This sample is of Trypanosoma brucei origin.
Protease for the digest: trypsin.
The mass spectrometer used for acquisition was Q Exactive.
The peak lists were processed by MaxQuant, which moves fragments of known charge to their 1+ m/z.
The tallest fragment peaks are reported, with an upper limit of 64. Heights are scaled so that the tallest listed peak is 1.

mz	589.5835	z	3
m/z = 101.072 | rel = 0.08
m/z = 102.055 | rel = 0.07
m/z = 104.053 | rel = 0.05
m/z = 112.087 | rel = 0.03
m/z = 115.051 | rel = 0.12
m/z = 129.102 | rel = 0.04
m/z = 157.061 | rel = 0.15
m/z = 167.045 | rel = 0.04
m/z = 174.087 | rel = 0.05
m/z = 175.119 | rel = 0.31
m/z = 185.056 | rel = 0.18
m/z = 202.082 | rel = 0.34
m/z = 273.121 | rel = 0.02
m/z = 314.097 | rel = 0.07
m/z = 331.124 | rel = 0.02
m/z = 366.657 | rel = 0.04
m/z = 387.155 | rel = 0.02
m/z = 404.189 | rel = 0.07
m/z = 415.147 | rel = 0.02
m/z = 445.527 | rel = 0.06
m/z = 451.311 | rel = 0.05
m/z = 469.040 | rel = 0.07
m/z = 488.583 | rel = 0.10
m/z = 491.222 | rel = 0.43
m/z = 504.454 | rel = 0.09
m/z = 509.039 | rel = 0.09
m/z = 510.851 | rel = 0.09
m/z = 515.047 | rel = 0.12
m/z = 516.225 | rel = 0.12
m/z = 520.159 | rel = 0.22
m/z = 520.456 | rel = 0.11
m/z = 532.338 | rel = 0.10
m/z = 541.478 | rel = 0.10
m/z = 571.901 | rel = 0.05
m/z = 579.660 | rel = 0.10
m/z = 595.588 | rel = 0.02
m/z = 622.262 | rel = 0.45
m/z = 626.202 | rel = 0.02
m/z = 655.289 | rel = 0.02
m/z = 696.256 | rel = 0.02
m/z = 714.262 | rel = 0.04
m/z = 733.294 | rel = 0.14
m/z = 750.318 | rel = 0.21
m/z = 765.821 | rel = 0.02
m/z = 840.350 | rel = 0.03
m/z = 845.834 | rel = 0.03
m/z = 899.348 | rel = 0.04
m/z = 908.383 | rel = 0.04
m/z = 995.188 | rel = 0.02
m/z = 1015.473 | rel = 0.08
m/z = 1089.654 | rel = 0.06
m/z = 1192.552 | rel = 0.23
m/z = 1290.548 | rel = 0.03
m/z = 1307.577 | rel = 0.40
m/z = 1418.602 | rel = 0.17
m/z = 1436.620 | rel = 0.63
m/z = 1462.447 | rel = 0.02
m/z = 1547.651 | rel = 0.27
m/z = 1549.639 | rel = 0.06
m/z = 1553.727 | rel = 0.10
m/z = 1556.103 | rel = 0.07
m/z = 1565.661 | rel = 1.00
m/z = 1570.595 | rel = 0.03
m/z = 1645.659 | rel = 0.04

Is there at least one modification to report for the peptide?
No, none.

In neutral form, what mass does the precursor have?
The neutral mass is 1765.729 Da, from (m/z − 1.00728) × 3.

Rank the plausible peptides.
1) SNEEDRQGTQMSNDR, 99%

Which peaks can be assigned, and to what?
y13	1565.661
y12	1436.620
y5	622.262
y4	491.222
y11	1307.577
b2	202.082
y1	175.119
y13-H2O	1547.651
y10	1192.552
y6	750.318
b2-NH3	185.056
y12-H2O	1418.602
y6-NH3	733.294
immonium Q	101.072
immonium E	102.055
y3	404.189
b3-NH3	314.097
a2	174.087
immonium M	104.053
y8	908.383
y6-H2O 2+	366.657
b8-NH3	899.348
y11-NH3	1290.548
immonium R-NH3	112.087
y14 2+	840.350
b3	331.124
y2-NH3	273.121